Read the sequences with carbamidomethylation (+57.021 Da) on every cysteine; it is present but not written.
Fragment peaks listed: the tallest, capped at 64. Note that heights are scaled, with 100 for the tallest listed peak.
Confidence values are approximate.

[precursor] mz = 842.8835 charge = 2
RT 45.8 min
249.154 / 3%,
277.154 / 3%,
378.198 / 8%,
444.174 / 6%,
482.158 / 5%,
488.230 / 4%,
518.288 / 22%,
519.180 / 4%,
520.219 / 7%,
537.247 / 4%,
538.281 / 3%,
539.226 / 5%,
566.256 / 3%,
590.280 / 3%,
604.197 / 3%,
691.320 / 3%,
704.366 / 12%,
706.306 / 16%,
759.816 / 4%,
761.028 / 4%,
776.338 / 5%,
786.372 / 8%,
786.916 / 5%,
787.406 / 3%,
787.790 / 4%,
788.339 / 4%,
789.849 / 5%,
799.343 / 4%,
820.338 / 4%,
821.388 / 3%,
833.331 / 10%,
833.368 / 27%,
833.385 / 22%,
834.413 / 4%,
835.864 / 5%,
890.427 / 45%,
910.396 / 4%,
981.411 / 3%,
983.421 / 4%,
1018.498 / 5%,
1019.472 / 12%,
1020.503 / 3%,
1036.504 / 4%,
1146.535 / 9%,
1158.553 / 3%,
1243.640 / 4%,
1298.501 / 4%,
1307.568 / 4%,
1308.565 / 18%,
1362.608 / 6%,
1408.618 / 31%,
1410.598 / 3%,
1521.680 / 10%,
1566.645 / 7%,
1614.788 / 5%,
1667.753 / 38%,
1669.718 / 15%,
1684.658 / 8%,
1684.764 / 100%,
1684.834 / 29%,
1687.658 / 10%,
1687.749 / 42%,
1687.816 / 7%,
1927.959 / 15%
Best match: YLTCEQGEWSGNIK
Match confidence: 99%
Molecular formula: C73H109N19O25S
Error: -2.3 ppm
Stretches of unproven order: C4-E5, G7-E8, S10-K14
Marked peaks: 249.154: a2, 277.154: b2, 378.198: b3, 444.174: int. EQGE, 518.288: y5, 520.219: b4-H2O, 704.366: y6, 890.427: y8, 981.411: b8, 1018.498: y9, 1307.568: y11, 1408.618: y12, 1521.680: y13, 1684.764: parent

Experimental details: Proteins were digested with trypsin. Measured on timsTOF Pro.